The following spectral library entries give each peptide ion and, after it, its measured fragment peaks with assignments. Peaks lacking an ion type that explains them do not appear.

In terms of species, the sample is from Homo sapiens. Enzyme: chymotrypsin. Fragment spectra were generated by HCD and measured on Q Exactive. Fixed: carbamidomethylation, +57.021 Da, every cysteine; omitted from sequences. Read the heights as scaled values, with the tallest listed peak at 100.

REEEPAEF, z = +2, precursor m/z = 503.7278
ion 166.09: 100.0 [y1]
ion 544.24: 88.9 [b4]
ion 120.08: 82.9 [F immonium]
ion 712.33: 79.7 [b6]
ion 841.37: 77.7 [b7]
ion 277.12: 43.8 [y2-18]
ion 684.33: 39.4 [a6]
ion 813.37: 35.2 [a7]
ion 298.14: 27.2 [internal EPA]
ion 516.24: 9.9 [a4]
ion 415.19: 9.8 [b3]
Reliability: high, 95%

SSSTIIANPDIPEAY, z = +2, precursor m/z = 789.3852
ion 479.21: 100.0 [y4]
ion 227.10: 66.6 [internal PE]
ion 298.14: 47.3 [internal PEA]
ion 182.08: 28.4 [y1]
ion 458.22: 22.8 [b5-18]
ion 440.21: 21.4 [internal NPDI]
ion 253.12: 19.4 [y2]
ion 345.14: 19.2 [b4-18]
ion 804.38: 19.0 [y7]
ion 199.11: 18.4 [internal PE-28]
ion 327.13: 15.0 [internal NPD]
ion 476.24: 12.5 [b5]
ion 326.17: 12.3 [internal PDI]
ion 136.08: 9.9 [Y immonium]
ion 213.09: 9.2 [internal PD]
ion 623.30: 8.3 [internal PDIPEA]
ion 461.20: 6.6 [y4-18]
ion 757.38: 6.6 [b8-17]
ion 571.31: 6.5 [b6-18]
ion 448.24: 6.4 [a5]
ion 552.27: 6.3 [internal PDIPE]
ion 212.10: 6.2 [internal NP]
ion 642.35: 6.0 [b7-18]
ion 589.32: 5.6 [b6]
ion 1099.56: 5.5 [b11]
ion 774.40: 5.3 [b8]
ion 363.15: 5.3 [b4]
ion 660.36: 4.8 [b7]
ion 398.17: 4.6 [internal ANPD]
ion 592.30: 4.4 [y5]
ion 175.07: 4.3 [b2]
ion 756.39: 4.2 [b8-18]
ion 986.48: 3.2 [b10]
ion 211.14: 3.1 [internal IP]
ion 1082.54: 2.8 [b11-17]
ion 215.14: 2.8 [internal TI]
Reliability: very high, 99%

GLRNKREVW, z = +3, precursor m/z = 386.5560
ion 427.75: 100.0 [b7(2+)]
ion 477.29: 60.3 [b8(2+)]
ion 159.09: 56.3 [W immonium]
ion 205.10: 33.9 [y1]
ion 363.23: 15.1 [b6(2+)]
ion 143.12: 14.3 [a2]
ion 419.24: 12.7 [b7-17(2+)]
ion 494.28: 10.2 [y7(2+)]
ion 468.77: 7.9 [b8-17(2+)]
ion 276.17: 7.5 [b5-18(2+)]
ion 380.88: 6.9 [prec-17(3+)]
ion 589.31: 4.9 [y4]
ion 327.21: 4.5 [b3]
ion 441.26: 4.2 [b4]
ion 468.28: 4.1 [b8-18(2+)]
ion 354.72: 4.1 [b6-17(2+)]
ion 380.55: 4.0 [prec-18(3+)]
ion 187.09: 3.6 [y1-18]
ion 171.11: 2.7 [b2]
ion 569.35: 2.5 [b5]
Reliability: very high, 99%

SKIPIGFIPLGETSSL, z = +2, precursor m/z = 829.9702
ion 803.41: 100.0 [y8]
ion 856.53: 57.6 [b8]
ion 329.22: 38.5 [b3]
ion 216.13: 37.2 [b2]
ion 743.44: 35.4 [b7]
ion 219.13: 34.6 [y2]
ion 528.32: 25.2 [internal PIGFI]
ion 415.23: 19.0 [internal PIGF]
ion 397.21: 18.4 [internal PLGE]
ion 183.15: 16.9 [internal IP-28]
ion 311.21: 16.4 [b3-18]
ion 175.07: 15.7 [internal SS]
ion 211.14: 15.0 [internal IP]
ion 916.50: 15.0 [y9]
ion 539.36: 13.5 [b5]
ion 838.52: 13.0 [b8-18]
ion 1252.72: 12.3 [b12]
ion 1066.67: 12.0 [b10]
ion 1330.72: 11.7 [y13]
ion 498.26: 10.3 [internal PLGET]
ion 132.10: 8.0 [y1]
ion 1353.78: 8.0 [b13]
ion 306.17: 7.7 [y3]
ion 201.12: 7.1 [y2-18]
ion 785.40: 7.1 [y8-18]
ion 268.16: 6.6 [internal PIG]
ion 1440.81: 6.4 [b14]
ion 585.29: 6.2 [internal PLGETS]
ion 187.07: 5.7 [internal GE]
ion 426.27: 5.6 [b4]
ion 288.16: 4.9 [y3-18]
ion 189.09: 4.6 [internal TS]
ion 711.91: 4.4 [b14-18(2+)]
ion 407.21: 4.0 [y4]
ion 120.08: 3.9 [F immonium]
ion 288.12: 3.9 [internal GET]
ion 596.38: 3.8 [b6]
Reliability: very high, 99%